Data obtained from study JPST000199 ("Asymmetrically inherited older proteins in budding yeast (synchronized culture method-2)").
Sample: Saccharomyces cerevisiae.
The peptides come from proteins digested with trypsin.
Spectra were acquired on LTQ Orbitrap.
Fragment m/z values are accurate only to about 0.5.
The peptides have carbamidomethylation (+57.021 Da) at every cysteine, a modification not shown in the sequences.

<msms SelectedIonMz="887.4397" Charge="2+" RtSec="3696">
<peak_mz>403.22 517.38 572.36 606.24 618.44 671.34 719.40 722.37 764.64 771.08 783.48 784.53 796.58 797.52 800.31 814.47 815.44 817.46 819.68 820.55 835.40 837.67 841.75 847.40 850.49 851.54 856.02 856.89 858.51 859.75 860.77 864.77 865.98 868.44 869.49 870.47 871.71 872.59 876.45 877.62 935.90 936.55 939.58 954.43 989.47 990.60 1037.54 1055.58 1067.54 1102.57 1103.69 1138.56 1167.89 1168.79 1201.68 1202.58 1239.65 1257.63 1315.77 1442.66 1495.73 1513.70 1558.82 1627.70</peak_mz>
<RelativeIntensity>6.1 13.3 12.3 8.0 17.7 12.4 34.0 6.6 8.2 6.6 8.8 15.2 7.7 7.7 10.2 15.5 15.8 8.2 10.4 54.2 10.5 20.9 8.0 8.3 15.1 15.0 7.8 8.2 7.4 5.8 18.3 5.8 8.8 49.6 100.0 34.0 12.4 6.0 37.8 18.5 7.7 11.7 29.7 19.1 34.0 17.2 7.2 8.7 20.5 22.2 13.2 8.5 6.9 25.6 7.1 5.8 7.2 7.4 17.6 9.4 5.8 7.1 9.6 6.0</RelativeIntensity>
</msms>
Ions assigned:
| m/z | ion |
|---|---|
| 939.58 | y9 |
| 1067.54 | y10 +Q |
| 1168.79 | y11 +T |
| 1315.77 | y12 +F |
| 722.37 | y13++ +Q |
| 1558.82 | y14 +D |
| 606.24 | b5 |
| 835.40 | b7 +TQ |
| 771.08 | y14-H2O++ |
| 817.46 | b7-H2O |
Call: SQDQFTQLTTTNAANK[Label:13C(6)] (more likely than not)